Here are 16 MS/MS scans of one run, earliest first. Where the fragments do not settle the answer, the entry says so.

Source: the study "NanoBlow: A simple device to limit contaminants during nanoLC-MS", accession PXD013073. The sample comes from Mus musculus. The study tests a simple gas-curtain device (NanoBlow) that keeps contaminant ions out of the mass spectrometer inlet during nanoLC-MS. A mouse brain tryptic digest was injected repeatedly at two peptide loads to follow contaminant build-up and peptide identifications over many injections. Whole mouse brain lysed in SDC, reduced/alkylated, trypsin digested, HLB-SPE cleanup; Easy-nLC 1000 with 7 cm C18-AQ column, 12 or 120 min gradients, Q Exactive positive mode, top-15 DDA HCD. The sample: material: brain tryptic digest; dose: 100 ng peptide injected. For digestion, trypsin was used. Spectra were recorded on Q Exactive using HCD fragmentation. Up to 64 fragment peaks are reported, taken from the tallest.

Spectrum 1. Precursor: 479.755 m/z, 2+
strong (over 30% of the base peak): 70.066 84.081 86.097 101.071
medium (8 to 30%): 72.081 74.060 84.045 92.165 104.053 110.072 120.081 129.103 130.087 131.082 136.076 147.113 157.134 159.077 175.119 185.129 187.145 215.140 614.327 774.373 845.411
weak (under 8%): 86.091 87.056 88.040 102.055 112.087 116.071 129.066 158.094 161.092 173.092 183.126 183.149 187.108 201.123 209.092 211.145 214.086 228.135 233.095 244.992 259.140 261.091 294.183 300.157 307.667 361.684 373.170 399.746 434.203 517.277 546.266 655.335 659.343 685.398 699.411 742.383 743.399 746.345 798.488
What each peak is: 175.119: y1 +R, 546.266: y4 +NQE, 659.343: y5 +I, 774.373: y6 +D, 845.411: y7 +A, 185.129: b2 +LA, 300.157: b3 +D, 655.335: b6 +INQ, 158.094: y1-NH3, 157.134: a2, 84.045: imm. E-H2O, 86.097: imm. L/I, 87.056: imm. N, 88.040: imm. D, 101.071: imm. Q, 102.055: imm. E, 112.087: imm. R-NH3
Potential peptides:
1. LADINQER - 90%

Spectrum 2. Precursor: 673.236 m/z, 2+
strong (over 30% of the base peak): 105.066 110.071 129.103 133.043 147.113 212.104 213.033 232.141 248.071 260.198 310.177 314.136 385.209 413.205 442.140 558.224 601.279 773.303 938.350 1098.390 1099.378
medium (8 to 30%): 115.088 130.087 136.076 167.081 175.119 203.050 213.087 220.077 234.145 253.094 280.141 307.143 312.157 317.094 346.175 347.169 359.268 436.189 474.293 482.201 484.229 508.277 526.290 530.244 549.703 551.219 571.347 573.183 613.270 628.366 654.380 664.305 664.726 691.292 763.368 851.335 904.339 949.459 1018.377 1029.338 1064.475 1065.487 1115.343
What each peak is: 175.119: y1 +R, 232.141: y2 +G, 347.169: y3 +D, 484.229: y4 +H, 613.270: y5 +E, 307.143: y5++, 773.303: y6 +C(cam), 904.339: y7 +M, 549.703: y9++ +PN(-nh3), 248.071: b2 +C(cam)S, 442.140: b4 +PN(-nh3), 573.183: b5 +M, 133.043: a1, 220.077: a2, 664.726: p-NH3++, 110.071: imm. H
Potential peptides:
1. C(cam)SPN(-nh3)MC(cam)EHDGR - 55%

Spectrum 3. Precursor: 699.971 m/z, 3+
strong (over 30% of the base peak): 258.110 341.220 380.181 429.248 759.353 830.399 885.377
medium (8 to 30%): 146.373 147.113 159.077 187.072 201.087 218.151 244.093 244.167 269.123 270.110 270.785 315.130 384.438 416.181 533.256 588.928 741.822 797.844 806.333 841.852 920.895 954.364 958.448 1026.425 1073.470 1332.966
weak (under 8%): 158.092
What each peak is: 147.113: y1 +K, 218.151: y2 +A, 533.256: y5 +EGE, 759.353: y7 +PE, 380.181: y7++, 830.399: y8 +A, 958.448: y10 +GA, 1073.470: y11 +D, 806.333: y17++, 841.852: y18++ +A, 885.377: y19++ +S, 920.895: y20++ +A, 258.110: b3 +AGE, 416.181: b5 +AS, 954.364: b11, 159.077: internal-AS, 187.072: internal-GE, 201.087: internal-EA, 244.093: internal-ADG, 315.130: internal-GAAD
Potential peptides:
1. AGEASAESTGAADGAAPEEGEAK plus a sodium ion in place of a proton (+21.982 Da), site not determined - 90%

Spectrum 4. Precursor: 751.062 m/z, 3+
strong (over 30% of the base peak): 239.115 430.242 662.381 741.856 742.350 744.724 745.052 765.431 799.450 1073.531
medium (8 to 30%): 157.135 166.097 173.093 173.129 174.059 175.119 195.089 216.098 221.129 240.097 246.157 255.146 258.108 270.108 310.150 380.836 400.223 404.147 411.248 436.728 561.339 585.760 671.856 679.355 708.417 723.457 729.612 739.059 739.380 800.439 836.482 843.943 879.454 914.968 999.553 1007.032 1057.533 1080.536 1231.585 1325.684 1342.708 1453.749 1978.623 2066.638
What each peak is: 175.119: y1 +R, 246.157: y2 +A, 561.339: y5 +TTL, 662.381: y6 +T, 799.450: y7 +H, 400.223: y7++, 999.553: y9 +SI, 1342.708: y12 +SQQ, 671.856: y12++, 879.454: y16++, 914.968: y17++ +A, 1007.032: y19++ +AL, 1057.533: y20++ +T, 239.115: b2 +HT, 310.150: b3 +A, 679.355: b7, 1325.684: y12-NH3, 1453.749: y13-H2O, 745.052: p-H2O+++, 173.093: internal-TA, 216.098: internal-NT
Potential peptides:
1. HTALAANTQ(deam)SQQSIHTTTLAR - 75%
2. HTALAANTQSQQSIHTTTLAR via the M+1 peak - 15%
3. HTALAAN(deam)TQSQQSIHTTTLAR - 5%

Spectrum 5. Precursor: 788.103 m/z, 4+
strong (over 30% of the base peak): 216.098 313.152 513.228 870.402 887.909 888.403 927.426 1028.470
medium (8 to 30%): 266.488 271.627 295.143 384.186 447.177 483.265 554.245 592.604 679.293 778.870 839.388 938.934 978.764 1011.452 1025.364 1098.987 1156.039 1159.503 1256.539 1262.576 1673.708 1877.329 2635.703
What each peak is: 483.265: y4, 870.402: y8, 927.426: y9 +G, 1028.470: y10 +T, 1262.576: y12 +SF, 839.388: y16++, 887.909: y17++ +P, 216.098: b2 +TN, 1011.452: y10-NH3, 1256.539: b12-NH3, 679.293: b13-NH3++, 1159.503: b23-H2O++, 313.152: internal-PSQ, 384.186: internal-PSQA, 513.228: internal-PSQAE, 888.403: y17++ M+1
Potential peptides:
1. TNSDSALHQSTMTPSQAESFTGGSQDAHQK via the M+1 peak - 55%
2. TNSDSALHQ(deam)STMTPSQAESFTGGSQDAHQK - 15%
3. TNSDSALHQSTMTPSQ(deam)AESFTGGSQDAHQK - 15%

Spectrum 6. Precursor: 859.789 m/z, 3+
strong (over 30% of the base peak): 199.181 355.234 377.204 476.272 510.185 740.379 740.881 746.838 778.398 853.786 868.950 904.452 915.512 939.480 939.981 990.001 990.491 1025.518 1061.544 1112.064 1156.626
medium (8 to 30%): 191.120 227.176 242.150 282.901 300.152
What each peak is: 377.204: y3 +TEK, 476.272: y4 +V, 915.512: y9, 740.379: y15++, 939.480: y19++, 990.001: y20++ +T, 1025.518: y21++ +A, 227.176: b2 +LL, 355.234: b3 +Q, 199.181: a2, 853.786: p-NH3+++, 242.150: internal-LQ, 740.881: y15++ M+1, 939.981: y19++ M+1
Potential peptides:
1. LLQTAATAAQQGGQANHPTAAVVTEK via the M+1 peak - 25%
2. LLQTAATAAQQGGQAN(deam)HPTAAVVTEK - 20%
3. LLQTAATAAQQ(deam)GGQANHPTAAVVTEK - 15%
4. LLQTAATAAQ(deam)QGGQANHPTAAVVTEK - 15%

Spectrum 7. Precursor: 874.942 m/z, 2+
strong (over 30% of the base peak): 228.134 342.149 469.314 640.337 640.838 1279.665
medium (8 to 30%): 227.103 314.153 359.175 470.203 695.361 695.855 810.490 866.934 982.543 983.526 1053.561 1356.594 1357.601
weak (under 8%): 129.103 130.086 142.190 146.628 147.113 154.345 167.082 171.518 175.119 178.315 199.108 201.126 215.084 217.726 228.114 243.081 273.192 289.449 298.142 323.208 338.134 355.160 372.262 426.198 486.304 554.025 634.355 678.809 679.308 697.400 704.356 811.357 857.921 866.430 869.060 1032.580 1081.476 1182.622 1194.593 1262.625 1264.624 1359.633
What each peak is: 147.113: y1 +K, 372.262: y3 +PK, 469.314: y4 +P, 697.400: y6 +NN, 810.490: y7 +L, 982.543: y9 +GD, 1053.561: y10 +A, 1182.622: y11 +E, 1279.665: y12 +P, 640.337: y12++, 704.356: y13++ +Q, 243.081: b2 +C(pyrocam)V, 342.149: b3 +V, 470.203: b4 +Q, 129.103: y1-H2O, 130.086: y1-NH3, 1262.625: y12-NH3, 695.361: y13-H2O++, 695.855: y13-NH3++, 215.084: a2, 314.153: a3, 866.430: p-NH3++, 199.108: internal-PE-CO, 227.103: internal-PE, 228.134: internal-VQ, 298.142: internal-PEA, 323.208: internal-PPK, 355.160: internal-QPE, 426.198: internal-QPEA, 640.838: y12++ M+1, 866.934: p-NH3++ M+1
Potential peptides:
1. C(pyrocam)VVQPEAGDLNNPPKK - 75%

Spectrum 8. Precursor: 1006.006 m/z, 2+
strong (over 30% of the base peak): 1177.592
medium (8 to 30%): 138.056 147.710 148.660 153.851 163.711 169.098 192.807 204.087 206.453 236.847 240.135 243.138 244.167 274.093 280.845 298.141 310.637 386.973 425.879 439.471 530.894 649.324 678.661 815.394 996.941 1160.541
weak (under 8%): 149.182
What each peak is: -
Potential peptides: unidentified

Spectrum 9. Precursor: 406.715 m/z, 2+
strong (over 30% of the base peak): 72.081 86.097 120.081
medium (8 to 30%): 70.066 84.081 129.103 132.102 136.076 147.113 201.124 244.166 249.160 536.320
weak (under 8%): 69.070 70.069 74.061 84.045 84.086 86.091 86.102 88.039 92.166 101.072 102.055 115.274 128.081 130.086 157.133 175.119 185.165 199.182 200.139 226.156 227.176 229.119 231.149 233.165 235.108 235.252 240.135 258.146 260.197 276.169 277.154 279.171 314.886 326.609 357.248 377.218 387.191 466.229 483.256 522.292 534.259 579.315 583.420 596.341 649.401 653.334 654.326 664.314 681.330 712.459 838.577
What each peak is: 132.102: y1 +I, 279.171: y2 +F, 483.256: y4 +GF, 201.124: b2 +SL, 387.191: b4 +EG, 534.259: b5 +F, 681.330: b6 +F, 653.334: a6, 84.045: imm. E-H2O, 86.097: imm. L/I, 102.055: imm. E, 120.081: imm. F
Potential peptides:
1. SLEGFFI - 45%

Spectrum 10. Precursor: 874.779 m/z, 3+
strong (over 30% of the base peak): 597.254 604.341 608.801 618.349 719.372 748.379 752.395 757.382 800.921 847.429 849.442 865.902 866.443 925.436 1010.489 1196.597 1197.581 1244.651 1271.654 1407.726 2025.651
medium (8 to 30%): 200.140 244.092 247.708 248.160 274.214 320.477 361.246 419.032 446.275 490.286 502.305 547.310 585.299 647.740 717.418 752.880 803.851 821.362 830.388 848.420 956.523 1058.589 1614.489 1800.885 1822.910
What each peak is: 446.275: y4, 604.341: y6 +GT, 719.372: y7 +N(deam), 847.429: y8 +Q, 1010.489: y9 +Y, 1196.597: y11 +SV, 752.395: y14++ +PPL, 800.921: y15++ +P, 849.442: y16++ +P, 200.140: b2 +AK, 925.436: b9, 608.801: b12++ +PPP, 757.382: b15++ +PLS, 830.388: y8-NH3, 748.379: b15-H2O++, 244.092: internal-QN(deam), 502.305: internal-PPPPL, 597.254: internal-PDTGPE
Potential peptides:
1. AKEPDTGPEPPPPLSVYQN(deam)GTATVR - 99%

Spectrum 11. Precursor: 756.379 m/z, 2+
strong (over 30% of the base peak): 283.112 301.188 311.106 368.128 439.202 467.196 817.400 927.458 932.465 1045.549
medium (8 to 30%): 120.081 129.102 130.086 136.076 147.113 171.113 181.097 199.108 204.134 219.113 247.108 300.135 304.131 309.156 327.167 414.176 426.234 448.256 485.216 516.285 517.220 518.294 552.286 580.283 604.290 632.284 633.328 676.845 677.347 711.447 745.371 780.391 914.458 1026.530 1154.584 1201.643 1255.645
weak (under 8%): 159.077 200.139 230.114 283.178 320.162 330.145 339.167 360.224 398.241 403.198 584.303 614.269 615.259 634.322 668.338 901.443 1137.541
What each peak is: 147.113: y1 +K, 204.134: y2 +G, 301.188: y3 +P, 448.256: y4 +F, 932.465: y8, 1045.549: y9 +L, 1201.643: y11 +GV, 311.106: b2 +M(ox)Y, 368.128: b3 +G, 467.196: b4 +V, 580.283: b5 +L, 129.102: y1-H2O, 130.086: y1-NH3, 283.178: y3-H2O, 247.108: b2-CH4SO, 304.131: b3-CH4SO, 403.198: b4-CH4SO, 516.285: b5-CH4SO, 283.112: a2, 439.202: a4, 552.286: a5, 219.113: internal-AF, 300.135: internal-PW(ox), 320.162: internal-YGV, 414.176: internal-PW(ox)N, 485.216: internal-PW(ox)NA, 632.284: internal-PW(ox)NAF, 120.081: imm. F, 136.076: imm. Y
Potential peptides:
1. M(ox)YGVLPW(ox)NAFPGK - 70%

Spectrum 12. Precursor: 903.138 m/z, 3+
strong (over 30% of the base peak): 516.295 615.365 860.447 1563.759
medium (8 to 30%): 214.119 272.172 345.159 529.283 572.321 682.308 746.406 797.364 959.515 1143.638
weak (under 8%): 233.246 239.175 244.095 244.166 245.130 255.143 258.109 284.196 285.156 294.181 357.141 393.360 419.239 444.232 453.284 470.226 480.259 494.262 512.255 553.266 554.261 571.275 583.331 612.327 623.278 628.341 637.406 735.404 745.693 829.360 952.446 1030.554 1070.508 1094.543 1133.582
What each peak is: -
Potential peptides: none found

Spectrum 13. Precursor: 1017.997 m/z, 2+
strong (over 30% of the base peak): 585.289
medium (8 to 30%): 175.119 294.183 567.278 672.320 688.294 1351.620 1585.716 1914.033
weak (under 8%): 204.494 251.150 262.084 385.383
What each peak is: 175.119: y1 +R, 585.289: y4 +HC(cam)I, 1585.716: b13, 567.278: y4-H2O
Potential peptides:
1. LGC(cam)KYNQVNSHFHC(cam)IR via the M+2 peak - 40%

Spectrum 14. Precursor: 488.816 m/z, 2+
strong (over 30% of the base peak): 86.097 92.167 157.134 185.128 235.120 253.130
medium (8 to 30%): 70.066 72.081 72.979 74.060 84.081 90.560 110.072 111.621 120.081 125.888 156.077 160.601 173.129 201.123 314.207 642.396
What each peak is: -
Potential peptides: no peptide assigned

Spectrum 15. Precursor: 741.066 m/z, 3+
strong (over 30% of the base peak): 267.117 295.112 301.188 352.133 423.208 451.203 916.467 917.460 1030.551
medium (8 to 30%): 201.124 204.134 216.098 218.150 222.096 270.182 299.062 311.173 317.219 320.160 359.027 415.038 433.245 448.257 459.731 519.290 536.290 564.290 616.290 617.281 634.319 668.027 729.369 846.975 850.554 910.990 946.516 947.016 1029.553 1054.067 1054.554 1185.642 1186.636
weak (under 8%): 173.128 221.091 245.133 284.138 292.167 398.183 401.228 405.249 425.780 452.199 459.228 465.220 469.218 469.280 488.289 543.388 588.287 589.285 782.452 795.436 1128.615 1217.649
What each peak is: 218.150: y2 +AK, 317.219: y3 +V, 543.388: y5 +LL, 850.554: y8 +GHL, 425.780: y8++, 782.452: y14++, 846.975: y15++ +E, 947.016: y17++ +AE, 1054.554: y19++ +SQ, 201.124: b2 +IS, 311.173: b3-H2O, 173.128: a2, 301.188: a3
Potential peptides:
1. ISQAEEDDQ(deam)QLLGHLLLVAK - 35%
2. ISQAEEDDQQ(deam)LLGHLLLVAK - 35%
3. ISQAEEDDQQLLGHLLLVAK via the M+1 peak - 15%

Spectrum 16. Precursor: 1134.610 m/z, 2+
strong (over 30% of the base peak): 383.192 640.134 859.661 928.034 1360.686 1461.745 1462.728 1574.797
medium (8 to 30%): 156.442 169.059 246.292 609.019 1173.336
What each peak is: -
Potential peptides: unassigned